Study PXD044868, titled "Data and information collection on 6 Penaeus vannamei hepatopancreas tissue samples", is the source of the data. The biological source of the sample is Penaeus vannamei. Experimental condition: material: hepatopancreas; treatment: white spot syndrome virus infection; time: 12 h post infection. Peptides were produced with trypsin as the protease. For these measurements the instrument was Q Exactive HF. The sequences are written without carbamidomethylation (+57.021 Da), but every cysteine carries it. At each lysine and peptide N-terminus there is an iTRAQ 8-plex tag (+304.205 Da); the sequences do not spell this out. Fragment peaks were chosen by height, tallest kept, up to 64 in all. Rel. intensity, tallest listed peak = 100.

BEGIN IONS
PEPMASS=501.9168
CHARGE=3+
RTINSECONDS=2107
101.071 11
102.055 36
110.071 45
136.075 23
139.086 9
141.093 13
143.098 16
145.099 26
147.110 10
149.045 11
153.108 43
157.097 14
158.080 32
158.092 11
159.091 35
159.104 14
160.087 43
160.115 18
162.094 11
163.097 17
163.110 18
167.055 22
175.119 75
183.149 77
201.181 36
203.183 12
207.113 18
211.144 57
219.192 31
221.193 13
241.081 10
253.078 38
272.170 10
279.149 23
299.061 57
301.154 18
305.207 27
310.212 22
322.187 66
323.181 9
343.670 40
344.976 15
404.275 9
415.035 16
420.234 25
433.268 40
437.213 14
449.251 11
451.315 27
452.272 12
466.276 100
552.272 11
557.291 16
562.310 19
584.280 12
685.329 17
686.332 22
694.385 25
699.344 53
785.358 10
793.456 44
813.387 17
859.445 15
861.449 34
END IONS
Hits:
#1 QEEGATFDFR 99%
Elemental formula: C59[13C]7H98N17[15N]O22
Monoisotopic mass: 1502.7308 Da
Mass error: -1.5 ppm
Cleavages seen: 8 of 9
Labelled peaks:
mz,ion
101.071,immonium Q
102.055,immonium E
158.092,y1-17
175.119,y1
322.187,y2
433.268,b1
437.213,y3
562.310,b2
584.280,y4
685.329,y5
813.387,y7